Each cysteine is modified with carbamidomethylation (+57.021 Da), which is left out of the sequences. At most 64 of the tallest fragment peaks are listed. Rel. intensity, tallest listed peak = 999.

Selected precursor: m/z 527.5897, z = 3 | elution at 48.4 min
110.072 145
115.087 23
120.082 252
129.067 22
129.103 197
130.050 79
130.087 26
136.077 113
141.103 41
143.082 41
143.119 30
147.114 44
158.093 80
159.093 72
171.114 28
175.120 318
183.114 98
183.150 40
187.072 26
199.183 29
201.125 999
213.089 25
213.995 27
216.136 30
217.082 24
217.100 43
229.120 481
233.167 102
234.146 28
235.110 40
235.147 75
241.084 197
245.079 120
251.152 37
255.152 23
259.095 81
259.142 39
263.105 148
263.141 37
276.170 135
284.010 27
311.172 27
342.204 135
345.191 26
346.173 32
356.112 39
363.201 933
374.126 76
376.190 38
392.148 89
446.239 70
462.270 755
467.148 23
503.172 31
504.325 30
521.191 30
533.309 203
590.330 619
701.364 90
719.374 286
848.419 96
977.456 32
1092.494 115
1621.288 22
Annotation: 175.120 (y_1), 276.170 (y_2), 363.201 (y_3), 462.270 (y_4), 533.309 (y_5), 590.330 (y_6), 719.374 (y_7), 848.419 (y_8), 977.456 (y_9), 1092.494 (y_10), 229.120 (b_2), 342.204 (b_3), 158.093 (y_1-NH3), 259.142 (y_2-NH3), 345.191 (y_3-H2O), 346.173 (y_3-NH3), 701.364 (y_7-H2O), 201.125 (a_2), 129.067 (internal GA), 143.119 (internal AV-CO), 171.114 (internal AV), 187.072 (internal EG), 217.082 (internal DE-CO), 235.110 (internal FD-CO), 241.084 (internal EE-H2O), 245.079 (internal DE), 259.095 (internal EE), 263.105 (internal FD), 376.190 (internal IFD), 392.148 (internal FDE), 521.191 (internal FDEE), 120.082 (imm(F))
Proposed peptides: {"DLIFDEEEGAVSTR": "99%"}
Modifications: none; Share of listed intensity explained: 79%; Protein's organism: Homo sapiens; Order not shown by the fragments: D1-L2

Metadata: Taxonomy: Homo sapiens. Fragmentation mode: HCD.